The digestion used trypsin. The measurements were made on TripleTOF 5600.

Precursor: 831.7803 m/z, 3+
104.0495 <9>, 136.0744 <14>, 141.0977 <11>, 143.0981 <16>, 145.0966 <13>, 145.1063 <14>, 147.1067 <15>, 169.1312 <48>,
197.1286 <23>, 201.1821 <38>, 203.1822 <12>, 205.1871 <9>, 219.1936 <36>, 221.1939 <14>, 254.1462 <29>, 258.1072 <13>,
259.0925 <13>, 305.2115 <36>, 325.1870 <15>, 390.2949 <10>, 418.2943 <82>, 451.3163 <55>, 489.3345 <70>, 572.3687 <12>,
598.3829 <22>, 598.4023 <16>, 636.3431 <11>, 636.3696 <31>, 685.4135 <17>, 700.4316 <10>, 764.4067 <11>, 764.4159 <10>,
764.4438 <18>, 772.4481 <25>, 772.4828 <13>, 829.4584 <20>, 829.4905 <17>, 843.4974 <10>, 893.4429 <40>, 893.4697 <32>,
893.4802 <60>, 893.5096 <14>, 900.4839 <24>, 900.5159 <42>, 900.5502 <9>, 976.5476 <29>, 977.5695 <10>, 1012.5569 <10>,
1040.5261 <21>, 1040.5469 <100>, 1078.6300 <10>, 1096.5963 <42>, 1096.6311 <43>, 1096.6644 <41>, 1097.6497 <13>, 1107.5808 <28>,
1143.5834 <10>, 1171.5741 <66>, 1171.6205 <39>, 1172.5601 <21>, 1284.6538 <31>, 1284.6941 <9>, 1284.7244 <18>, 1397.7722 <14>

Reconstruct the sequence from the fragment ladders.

The precursor m/z of 831.7803 at charge 3+ translates to a neutral mass of 2492.319 Da.

Here is the y series, read from the C-terminus and starting from water plus a proton (19.018):
y1 451.3163: +432.2985 = K(+304.21)
y2 598.3829: +147.0666 = F
y3 685.4135: +87.0306 = S
y4 772.4481: +87.0346 = S
y5 843.4974: +71.0493 = A
y6 900.5159: +57.0185 = G
y8 1096.6311: +196.1152 = perhaps P + V (order unknown)
What is left from the last y ion to MH+: 1396.70 = a gap (residues unknown)

From the N-terminus, the b series, with one proton (1.007) as its origin:
b1 418.2943: +417.2870 = L/I with the terminal +304.21
b2 489.3345: +71.0402 = A
b3 636.3696: +147.0351 = M(+15.99)
b4 764.4159: +128.0463 = Q
b5 893.4697: +129.0538 = E
b6 1040.5469: +147.0772 = F
b7 1171.5741: +131.0272 = M
b8 1284.6538: +113.0797 = L/I

The complement of y 1096.6311 lies 113.05 from b 1284.6538: L/I

Reading, N- to C-terminus: (itraq8)-LAM(ox)QEFMLL<gap 196.1152>GASSFK(itraq8) (unresolved stretches are given as masses). Each L may be isoleucine.

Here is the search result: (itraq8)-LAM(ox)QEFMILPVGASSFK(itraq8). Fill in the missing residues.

196.1152 Da is PV, whose residues add up to 196.121.
The peptide's calculated mass is 2492.363 Da.

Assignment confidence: secure
Fragment ions:
m/z 169.1312: int. PV-CO
m/z 197.1286: int. PV
m/z 258.1072: int. QE
m/z 305.2115: cleaved tag
m/z 325.1870: int. PVGA
m/z 390.2949: a1
m/z 418.2943: b1
m/z 451.3163: y1
m/z 489.3345: b2
m/z 572.3687: b3-CH4SO
m/z 598.3829: y2
m/z 636.3696: b3
m/z 685.4135: y3
m/z 700.4316: b4-CH4SO
m/z 764.4159: b4
m/z 772.4481: y4
m/z 843.4974: y5
m/z 893.4697: b5
m/z 900.5159: y6
m/z 1040.5469: b6
m/z 1078.6300: y8-H2O
m/z 1096.6311: y8
m/z 1107.5808: b7-CH4SO
m/z 1143.5834: a7
m/z 1171.5741: b7
m/z 1284.6538: b8
m/z 1397.7722: b9